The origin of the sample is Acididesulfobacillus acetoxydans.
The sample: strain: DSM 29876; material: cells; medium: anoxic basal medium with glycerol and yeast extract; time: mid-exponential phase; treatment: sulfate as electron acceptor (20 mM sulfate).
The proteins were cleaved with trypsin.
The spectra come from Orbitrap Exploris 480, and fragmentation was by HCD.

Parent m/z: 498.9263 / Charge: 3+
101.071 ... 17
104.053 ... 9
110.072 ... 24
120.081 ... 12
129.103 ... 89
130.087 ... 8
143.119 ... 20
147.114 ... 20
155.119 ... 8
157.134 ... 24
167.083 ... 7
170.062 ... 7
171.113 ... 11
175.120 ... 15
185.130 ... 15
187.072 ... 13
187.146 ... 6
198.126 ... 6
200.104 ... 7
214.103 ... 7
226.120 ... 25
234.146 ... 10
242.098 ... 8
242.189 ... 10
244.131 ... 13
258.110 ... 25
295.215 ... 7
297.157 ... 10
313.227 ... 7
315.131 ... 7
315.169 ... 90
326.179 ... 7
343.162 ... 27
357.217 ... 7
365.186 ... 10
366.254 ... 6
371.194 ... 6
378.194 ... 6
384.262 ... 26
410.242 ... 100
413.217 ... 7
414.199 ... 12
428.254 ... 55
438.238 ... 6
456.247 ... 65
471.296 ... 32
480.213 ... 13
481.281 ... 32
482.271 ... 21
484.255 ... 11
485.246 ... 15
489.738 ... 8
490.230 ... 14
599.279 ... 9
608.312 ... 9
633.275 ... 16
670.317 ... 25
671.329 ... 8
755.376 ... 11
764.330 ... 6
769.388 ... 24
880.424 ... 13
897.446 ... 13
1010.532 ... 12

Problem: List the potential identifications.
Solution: VADAQIQVADAHEK
Confidence in the match: 99%

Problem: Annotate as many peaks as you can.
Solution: 101.071 -> Imm-Q; 110.072 -> Imm-H; 129.103 -> y1-H2O; 130.087 -> y1-NH3; 143.119 -> a2; 147.114 -> y1; 171.113 -> b2; 413.217 -> y3; 484.255 -> y4; 599.279 -> y5; 670.317 -> y6; 769.388 -> y7; 880.424 -> y8-NH3; 897.446 -> y8; 1010.532 -> y9

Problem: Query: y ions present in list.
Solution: y1, y3, y4, y5, y6, y7, y8 and y9.

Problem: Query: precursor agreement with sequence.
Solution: Calc. m/z 498.9231, error +6.4 ppm.

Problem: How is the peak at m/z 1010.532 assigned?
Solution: The identity of the m/z 1010.532 peak is y9: the last 9 residues (IQVADAHEK), charge 1+.